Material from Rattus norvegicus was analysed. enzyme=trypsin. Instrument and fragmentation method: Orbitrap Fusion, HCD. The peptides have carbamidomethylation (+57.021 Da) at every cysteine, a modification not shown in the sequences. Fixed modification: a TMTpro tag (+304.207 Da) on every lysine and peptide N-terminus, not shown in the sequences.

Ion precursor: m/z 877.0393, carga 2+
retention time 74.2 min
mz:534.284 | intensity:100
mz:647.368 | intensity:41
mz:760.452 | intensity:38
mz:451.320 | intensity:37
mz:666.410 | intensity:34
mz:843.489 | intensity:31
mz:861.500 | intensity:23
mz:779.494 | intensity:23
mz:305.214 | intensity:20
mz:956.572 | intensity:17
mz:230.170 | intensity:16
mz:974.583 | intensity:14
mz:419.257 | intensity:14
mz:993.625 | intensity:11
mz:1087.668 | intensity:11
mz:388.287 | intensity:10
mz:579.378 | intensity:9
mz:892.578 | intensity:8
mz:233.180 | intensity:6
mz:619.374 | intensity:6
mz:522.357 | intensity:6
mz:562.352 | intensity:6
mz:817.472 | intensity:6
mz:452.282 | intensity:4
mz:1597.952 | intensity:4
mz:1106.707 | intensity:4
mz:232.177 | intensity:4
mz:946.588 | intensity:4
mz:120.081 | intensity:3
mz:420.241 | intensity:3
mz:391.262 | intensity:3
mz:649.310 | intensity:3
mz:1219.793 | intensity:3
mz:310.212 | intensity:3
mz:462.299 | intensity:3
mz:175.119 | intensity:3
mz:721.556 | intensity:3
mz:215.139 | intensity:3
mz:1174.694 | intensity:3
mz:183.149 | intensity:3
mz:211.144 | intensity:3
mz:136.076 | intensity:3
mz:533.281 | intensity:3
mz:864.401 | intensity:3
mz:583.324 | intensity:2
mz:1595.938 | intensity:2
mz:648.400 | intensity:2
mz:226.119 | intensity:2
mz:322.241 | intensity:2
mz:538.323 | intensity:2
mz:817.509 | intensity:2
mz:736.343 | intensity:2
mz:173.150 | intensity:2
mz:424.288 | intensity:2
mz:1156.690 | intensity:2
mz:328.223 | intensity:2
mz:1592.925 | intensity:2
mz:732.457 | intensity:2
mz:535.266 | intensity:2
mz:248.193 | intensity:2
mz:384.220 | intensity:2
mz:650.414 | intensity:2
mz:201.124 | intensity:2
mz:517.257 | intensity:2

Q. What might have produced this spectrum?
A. NDIITIISQK [0.99]

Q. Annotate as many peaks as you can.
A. 534.284: b2, 647.368: b3, 760.452: b4, 451.320: y1, 666.410: y3, 843.489: b5-H2O, 861.500: b5, 779.494: y4, 305.214: intact tag, 956.572: b6-H2O, 974.583: b6, 419.257: b1, 993.625: y6, 1087.668: b7, 579.378: y2, 892.578: y5, 619.374: a3, 562.352: y2-NH3, 1106.707: y7, 946.588: a6, 391.262: a1, 1219.793: y8, 310.212: internal IIT-H2O, 215.139: internal IT, 1174.694: b8, 648.400: y3-H2O, 1156.690: b8-H2O, 328.223: internal IIT, 732.457: a4, 201.124: internal IS, 517.257: b2-NH3

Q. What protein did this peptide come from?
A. Small G protein signaling modulator 3 (Sgsm3, Q6P6R7), residues 503 to 512.

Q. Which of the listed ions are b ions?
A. b1, b2, b3, b4, b5, b6, b7 and b8.

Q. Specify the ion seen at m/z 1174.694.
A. It is b8 at m/z 1174.694: the first 8 residues (NDIITIIS), charge 1+.

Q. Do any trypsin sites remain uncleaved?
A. Zero.